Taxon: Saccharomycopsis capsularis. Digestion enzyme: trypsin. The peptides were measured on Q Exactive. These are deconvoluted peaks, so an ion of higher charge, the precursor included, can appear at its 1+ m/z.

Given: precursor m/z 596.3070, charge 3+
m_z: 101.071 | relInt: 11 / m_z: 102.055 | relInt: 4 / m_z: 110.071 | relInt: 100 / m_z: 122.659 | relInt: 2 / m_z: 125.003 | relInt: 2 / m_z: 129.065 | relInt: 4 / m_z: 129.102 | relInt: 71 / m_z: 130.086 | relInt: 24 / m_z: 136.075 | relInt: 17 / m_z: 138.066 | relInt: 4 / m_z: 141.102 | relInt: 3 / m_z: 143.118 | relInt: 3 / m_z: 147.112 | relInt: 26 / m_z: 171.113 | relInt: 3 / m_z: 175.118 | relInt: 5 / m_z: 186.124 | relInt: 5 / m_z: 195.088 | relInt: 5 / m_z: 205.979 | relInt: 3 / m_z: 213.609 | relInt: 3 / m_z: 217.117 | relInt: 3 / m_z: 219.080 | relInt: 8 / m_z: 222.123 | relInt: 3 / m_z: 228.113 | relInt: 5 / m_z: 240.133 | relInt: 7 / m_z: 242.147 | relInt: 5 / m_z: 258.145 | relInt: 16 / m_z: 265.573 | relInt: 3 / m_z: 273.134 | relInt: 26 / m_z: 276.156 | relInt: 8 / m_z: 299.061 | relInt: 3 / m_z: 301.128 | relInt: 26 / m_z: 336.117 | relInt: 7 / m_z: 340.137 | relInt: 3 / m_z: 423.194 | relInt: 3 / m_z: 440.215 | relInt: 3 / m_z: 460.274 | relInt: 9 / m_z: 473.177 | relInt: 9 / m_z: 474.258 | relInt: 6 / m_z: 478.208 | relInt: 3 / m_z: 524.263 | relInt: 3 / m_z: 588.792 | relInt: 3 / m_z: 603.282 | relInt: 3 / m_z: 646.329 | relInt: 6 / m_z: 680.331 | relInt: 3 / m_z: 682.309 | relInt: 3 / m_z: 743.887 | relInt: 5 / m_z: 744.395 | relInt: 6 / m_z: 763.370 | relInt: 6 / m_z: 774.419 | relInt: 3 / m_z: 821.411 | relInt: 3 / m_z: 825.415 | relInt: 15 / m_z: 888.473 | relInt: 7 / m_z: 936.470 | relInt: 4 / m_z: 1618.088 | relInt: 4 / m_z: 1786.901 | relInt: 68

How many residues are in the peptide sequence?
16 residues long.

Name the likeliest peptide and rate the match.
HYGDLQGKNKADALEK [very strong]

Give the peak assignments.
immonium Q 101.071, immonium E 102.055, immonium H 110.071, y1-H2O+ 129.102, y1-NH3+ 130.086, immonium Y 136.075, y1+ 147.112, internal GK 186.124, internal LQ 242.147, y2-H2O+ 258.145, a2+ 273.134, y2+ 276.156, b2+ 301.128, internal YGD 336.117, b3-H2O+ 340.137, y4+ 460.274, b4+ 473.177, y6+ 646.329, y14++ 743.887, y14++ isotope 744.395, y15++ 825.415, y8+ 888.473, precursor+ 1786.901

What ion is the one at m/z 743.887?
The peak at m/z 743.887 comes from y14++, that is, the last 14 residues (GDLQGKNKADALEK), charge 2+.